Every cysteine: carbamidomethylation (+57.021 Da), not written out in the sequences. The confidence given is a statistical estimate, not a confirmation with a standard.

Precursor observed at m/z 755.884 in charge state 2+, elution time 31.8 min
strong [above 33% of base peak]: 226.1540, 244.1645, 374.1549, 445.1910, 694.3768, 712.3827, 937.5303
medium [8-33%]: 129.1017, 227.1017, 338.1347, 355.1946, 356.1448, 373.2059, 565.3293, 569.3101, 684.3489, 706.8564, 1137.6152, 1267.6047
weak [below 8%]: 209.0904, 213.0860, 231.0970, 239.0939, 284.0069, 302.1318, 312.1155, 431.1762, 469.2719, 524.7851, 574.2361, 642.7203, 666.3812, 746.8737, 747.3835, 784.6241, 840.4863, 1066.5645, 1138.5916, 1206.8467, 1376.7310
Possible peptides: {"(ac)-TTEAEPKPLEEPK": "99%"}
PTMs: acetylation on the N-terminus | Elemental formula: C66H107N15O25 | Explained intensity: 90% | Bond coverage: 8 of 12
Fragment ions: 244.16 (y2); 373.21 (y3); 712.38 (y6); 840.49 (y7); 937.53 (y8); 469.27 (y8²⁺); 1066.56 (y9); 1137.62 (y10); 569.31 (y10²⁺); 684.35 (y12²⁺); 374.15 (b3); 445.19 (b4); 574.24 (b5); 1267.60 (b11); 129.10 (y1-H2O); 226.15 (y2-H2O); 355.19 (y3-H2O); 694.38 (y6-H2O); 524.79 (y9-H2O²⁺); 227.10 (b2-H2O); 356.14 (b3-H2O); 746.87 (prec-H2O²⁺); 747.38 (prec-NH3²⁺); 213.09 (internal-TE-H2O); 231.10 (internal-TE); 302.13 (internal-TEA); 431.18 (internal-TEAE); 565.33 (internal-PKPLE)

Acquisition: Sample from Homo sapiens. Proteins were subjected to digestion with trypsin. Fragmentation: HCD.